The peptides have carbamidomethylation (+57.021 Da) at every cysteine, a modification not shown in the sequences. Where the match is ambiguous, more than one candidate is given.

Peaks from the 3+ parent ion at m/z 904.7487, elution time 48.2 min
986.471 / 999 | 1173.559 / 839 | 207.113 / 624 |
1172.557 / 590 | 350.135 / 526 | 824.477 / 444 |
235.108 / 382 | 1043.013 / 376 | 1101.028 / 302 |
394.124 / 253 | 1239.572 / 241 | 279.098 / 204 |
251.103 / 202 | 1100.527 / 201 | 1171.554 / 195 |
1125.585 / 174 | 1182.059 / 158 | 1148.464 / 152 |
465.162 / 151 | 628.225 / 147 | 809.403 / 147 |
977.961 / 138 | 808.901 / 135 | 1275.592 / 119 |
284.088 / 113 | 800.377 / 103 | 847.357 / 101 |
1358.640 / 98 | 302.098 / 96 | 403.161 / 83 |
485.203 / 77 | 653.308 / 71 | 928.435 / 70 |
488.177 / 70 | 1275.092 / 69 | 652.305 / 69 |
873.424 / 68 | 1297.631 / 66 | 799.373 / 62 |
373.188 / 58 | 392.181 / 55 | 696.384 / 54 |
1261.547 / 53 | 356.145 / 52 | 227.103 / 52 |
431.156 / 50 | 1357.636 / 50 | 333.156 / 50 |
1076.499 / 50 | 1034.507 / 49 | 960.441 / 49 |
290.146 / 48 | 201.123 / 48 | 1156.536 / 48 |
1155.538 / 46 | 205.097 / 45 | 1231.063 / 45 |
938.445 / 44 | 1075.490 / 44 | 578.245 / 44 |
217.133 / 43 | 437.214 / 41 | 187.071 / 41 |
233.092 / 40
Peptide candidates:
1. YADYDIPEEYRGDWDKFNLFR	very strong
PTMs: none
Molecular formula: C126H170N30O38
Matched intensity: 64%
Backbone bonds with an ion: 12 of 20
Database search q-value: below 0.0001
Neutral mass: 2711.224 Da
Residues whose order the peaks leave open: P7-E8, Y10-R11, G12-D13, W14-D15, F17-R21
Interpreted peaks: 986.471 -> y15++ | 207.113 -> a2+ | 350.135 -> b3+ | 824.477 -> y6+ | 235.108 -> b2+ | 1043.013 -> y16++ | 1101.028 -> y17++ 13C | 394.124 -> int. DYD | 1239.572 -> y19++ | 279.098 -> int. DY | 251.103 -> int. DY-CO | 1100.527 -> y17++ | 1125.585 -> y8+ | 1182.059 -> y18++ | 465.162 -> int. ADYD | 628.225 -> b5+ | 809.403 -> y12++ 13C | 977.961 -> y15-NH3++ | 808.901 -> y12++ | 1275.592 -> y20++ 13C | 1275.092 -> y20++ | 873.424 -> y13++ | 1297.631 -> y10+ | 392.181 -> int. YDI | 696.384 -> y5+ | 356.145 -> int. PEE | 227.103 -> int. PE | 1034.507 -> y16-NH3++ | 1231.063 -> y19-NH3++ | 187.071 -> int. AD

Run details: Source species: Aliivibrio salmonicida LFI1238. The sample: strain: LFI1238; medium: minimal medium with 1% beta-chitin as sole carbon source; time: mid-exponential phase. Protease used: trypsin. MS/MS on Q Exactive, fragmentation by HCD.